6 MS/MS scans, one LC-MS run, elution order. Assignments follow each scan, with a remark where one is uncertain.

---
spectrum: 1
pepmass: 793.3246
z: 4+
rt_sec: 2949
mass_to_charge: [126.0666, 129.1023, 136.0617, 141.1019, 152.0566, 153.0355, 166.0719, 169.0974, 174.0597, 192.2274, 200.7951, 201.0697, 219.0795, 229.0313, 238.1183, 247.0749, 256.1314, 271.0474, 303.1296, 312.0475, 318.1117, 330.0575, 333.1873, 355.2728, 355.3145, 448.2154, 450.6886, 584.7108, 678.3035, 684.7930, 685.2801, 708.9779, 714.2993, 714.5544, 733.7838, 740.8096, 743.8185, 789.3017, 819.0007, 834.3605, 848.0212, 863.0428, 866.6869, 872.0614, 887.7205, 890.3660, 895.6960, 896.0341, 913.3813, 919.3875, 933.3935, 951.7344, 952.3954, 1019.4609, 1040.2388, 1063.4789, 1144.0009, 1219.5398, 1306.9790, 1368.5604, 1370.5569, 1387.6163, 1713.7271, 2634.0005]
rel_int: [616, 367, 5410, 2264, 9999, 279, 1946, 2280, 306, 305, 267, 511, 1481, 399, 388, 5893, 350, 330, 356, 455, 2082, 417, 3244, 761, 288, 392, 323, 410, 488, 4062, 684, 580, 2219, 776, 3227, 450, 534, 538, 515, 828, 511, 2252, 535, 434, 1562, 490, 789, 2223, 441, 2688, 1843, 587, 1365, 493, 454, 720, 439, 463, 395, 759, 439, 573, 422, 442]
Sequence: MDAPASGSAC[Carbamidomethyl]SGLNKQEPGGSHGS[Phospho]ETEDTGR 85%
Marked peaks: {"a2": 219.0795, "internal-PAS-18": 238.1183, "b2": 247.0749, "internal-PAS": 256.1314, "internal-ASGS": 303.1296, "b3": 318.1117, "y3": 333.1873, "y4": 448.2154, "y10(2+)": 584.7108, "y6": 678.3035, "y14-98(2+)": 684.7930, "y14(2+)": 733.7838, "y15-18(2+)": 789.3017, "y25(3+)": 866.6869, "y26(3+)": 895.6960, "y26(3+) 13C": 896.0341, "y27(3+)": 919.3875, "y9-98": 933.3935, "y28(3+)": 951.7344, "y20-98(2+)": 1019.4609, "y14-98": 1368.5604, "b28-98(2+)": 1370.5569}

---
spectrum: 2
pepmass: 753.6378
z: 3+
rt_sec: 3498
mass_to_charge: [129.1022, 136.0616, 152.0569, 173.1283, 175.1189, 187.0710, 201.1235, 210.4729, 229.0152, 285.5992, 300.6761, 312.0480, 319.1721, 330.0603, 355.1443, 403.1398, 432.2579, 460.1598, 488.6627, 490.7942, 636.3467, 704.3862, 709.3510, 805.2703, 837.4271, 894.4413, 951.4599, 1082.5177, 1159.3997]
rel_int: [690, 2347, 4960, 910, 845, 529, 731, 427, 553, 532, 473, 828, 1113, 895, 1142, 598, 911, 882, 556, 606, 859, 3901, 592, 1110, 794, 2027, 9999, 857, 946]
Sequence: HS[Phospho]SGGGGGGAGGGGGSMGGGGSGFISGR 45%; HSS[Phospho]GGGGGGAGGGGGSMGGGGSGFISGR 40%
Marked peaks (first sequence): {"internal-IS-28": 173.1283, "y1": 175.1189, "internal-IS": 201.1235, "y3": 319.1721, "b10(2+)": 403.1398, "y4": 432.2579, "b12(2+)": 460.1598, "b13(2+)": 488.6627, "y6": 636.3467, "b10": 805.2703, "y9": 837.4271, "y10": 894.4413, "y11": 951.4599, "y12": 1082.5177, "b16-18": 1159.3997}

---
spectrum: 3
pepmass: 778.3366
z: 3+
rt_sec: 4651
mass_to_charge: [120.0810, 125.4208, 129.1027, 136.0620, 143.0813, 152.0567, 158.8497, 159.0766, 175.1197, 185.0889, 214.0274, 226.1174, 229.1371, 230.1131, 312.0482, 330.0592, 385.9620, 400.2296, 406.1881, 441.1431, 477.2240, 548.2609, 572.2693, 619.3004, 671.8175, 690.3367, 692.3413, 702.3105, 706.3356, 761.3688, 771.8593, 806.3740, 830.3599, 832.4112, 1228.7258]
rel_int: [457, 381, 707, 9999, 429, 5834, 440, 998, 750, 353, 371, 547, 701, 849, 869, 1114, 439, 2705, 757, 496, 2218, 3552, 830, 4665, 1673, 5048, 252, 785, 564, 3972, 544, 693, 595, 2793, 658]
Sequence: SAASSSVSFS[Phospho]PGGGGGGAAAAAAAAC[Carbamidomethyl]R 45%; SAAS[Phospho]SSVSFSPGGGGGGAAAAAAAAC[Carbamidomethyl]R 10%; SAASS[Phospho]SVSFSPGGGGGGAAAAAAAAC[Carbamidomethyl]R 10%; SAASSS[Phospho]VSFSPGGGGGGAAAAAAAAC[Carbamidomethyl]R 10%
Marked peaks (first sequence): {"immonium F": 120.0810, "internal-AA": 143.0813, "b2": 159.0766, "y1": 175.1197, "b3": 230.1131, "y3": 406.1881, "y4": 477.2240, "y5": 548.2609, "b7-18": 572.2693, "y6": 619.3004, "y17(2+)": 671.8175, "y7": 690.3367, "y18-98(2+)": 706.3356, "y8": 761.3688, "b9-18": 806.3740, "y9": 832.4112}

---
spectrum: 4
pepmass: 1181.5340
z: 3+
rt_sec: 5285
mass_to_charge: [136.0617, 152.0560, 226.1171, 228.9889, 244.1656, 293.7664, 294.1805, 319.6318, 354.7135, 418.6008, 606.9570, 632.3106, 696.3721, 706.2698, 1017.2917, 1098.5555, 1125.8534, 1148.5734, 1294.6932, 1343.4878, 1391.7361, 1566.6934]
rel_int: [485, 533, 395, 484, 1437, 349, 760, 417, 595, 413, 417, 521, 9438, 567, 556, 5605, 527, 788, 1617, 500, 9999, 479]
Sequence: DSSTS[Phospho]YTETKDPSSGQEVATPPVPQLQVC[Carbamidomethyl]EPK 10%; DSSTSYTETKDPS[Phospho]SGQEVATPPVPQLQVC[Carbamidomethyl]EPK 10%; DSS[Phospho]TSYTETKDPSSGQEVATPPVPQLQVC[Carbamidomethyl]EPK 5%; DSSTSYTETKDPSS[Phospho]GQEVATPPVPQLQVC[Carbamidomethyl]EPK 5%
Marked peaks (first sequence): {"internal-PQ": 226.1171, "y2": 244.1656, "internal-PPV": 294.1805, "y5": 632.3106, "y12(2+)": 696.3721, "y9": 1098.5555, "y11": 1294.6932, "y12": 1391.7361}

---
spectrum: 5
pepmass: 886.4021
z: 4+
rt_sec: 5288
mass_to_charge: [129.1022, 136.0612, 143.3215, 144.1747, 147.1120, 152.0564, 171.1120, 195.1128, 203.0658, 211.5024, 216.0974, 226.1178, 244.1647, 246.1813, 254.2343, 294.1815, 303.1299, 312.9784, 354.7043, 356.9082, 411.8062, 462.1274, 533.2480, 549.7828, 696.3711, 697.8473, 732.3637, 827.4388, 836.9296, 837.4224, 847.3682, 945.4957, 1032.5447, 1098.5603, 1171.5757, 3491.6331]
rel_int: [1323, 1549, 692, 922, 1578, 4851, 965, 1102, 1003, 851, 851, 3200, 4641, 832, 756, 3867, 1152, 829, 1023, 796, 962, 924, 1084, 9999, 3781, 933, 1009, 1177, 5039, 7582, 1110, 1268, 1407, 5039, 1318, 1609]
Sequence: DSSTSY[Phospho]TETKDPSSGQEVATPPVPQLQVC[Carbamidomethyl]EPK 20%; DSS[Phospho]TSYTETKDPSSGQEVATPPVPQLQVC[Carbamidomethyl]EPK 10%; DSSTS[Phospho]YTETKDPSSGQEVATPPVPQLQVC[Carbamidomethyl]EPK 5%; DSSTSYTETKDPSSGQEVAT[Phospho]PPVPQLQVC[Carbamidomethyl]EPK 5%
Marked peaks (first sequence): {"y1-18": 129.1022, "y1": 147.1120, "b2": 203.0658, "y2": 244.1647, "internal-PPV": 294.1815, "y9(2+)": 549.7828, "y12(2+)": 696.3711, "y9": 1098.5603}

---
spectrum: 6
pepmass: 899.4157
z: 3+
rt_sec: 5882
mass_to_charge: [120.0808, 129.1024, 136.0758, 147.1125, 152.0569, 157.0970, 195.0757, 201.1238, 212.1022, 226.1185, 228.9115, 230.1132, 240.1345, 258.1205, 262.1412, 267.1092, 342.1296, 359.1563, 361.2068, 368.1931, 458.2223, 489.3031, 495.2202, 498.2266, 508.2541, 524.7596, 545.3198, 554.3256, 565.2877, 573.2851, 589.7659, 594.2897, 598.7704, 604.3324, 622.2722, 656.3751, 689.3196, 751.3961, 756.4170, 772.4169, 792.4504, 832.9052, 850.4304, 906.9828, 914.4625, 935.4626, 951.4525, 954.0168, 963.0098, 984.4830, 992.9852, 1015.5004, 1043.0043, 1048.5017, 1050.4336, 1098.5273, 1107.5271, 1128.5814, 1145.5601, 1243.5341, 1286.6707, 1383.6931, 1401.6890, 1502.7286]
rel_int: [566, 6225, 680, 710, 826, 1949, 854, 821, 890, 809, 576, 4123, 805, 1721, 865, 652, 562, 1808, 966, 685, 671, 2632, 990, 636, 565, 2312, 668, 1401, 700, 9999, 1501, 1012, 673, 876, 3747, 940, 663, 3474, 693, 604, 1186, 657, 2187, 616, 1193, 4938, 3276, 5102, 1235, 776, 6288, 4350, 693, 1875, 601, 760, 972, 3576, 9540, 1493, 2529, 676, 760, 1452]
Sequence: GVTQEVDGLS[Phospho]QTDGTLTYFDKVDK 90%; GVTQEVDGLSQT[Phospho]DGTLTYFDKVDK 5%
Marked peaks (first sequence): {"immonium F": 120.0808, "a2": 129.1024, "immonium Y": 136.0758, "y1": 147.1125, "b2": 157.0970, "b3-18": 240.1345, "y2": 262.1412, "internal-TQE": 359.1563, "y3": 361.2068, "b4-18": 368.1931, "internal-VTQE": 458.2223, "y4": 489.3031, "b5-17": 498.2266, "y8(2+)": 508.2541, "y5": 604.3324, "y6": 751.3961, "y7": 914.4625, "y17-98(2+)": 935.4626, "y18-98(2+)": 992.9852, "y8": 1015.5004, "y9": 1128.5814, "y11": 1286.6707, "y12-18": 1383.6931, "y12": 1401.6890, "y13": 1502.7286}

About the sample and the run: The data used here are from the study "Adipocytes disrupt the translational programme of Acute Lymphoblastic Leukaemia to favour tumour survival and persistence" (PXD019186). The sample was prepared from Homo sapiens. Experimental condition: strain: Nalm-6; material: leukaemia cells isolated from co-culture; health: acute lymphoblastic leukaemia; medium: RPMI 1640 with 10% FBS; extract: phosphopeptides (TiO2 enrichment). The peptides come from proteins digested with trypsin. Measured on Q Exactive.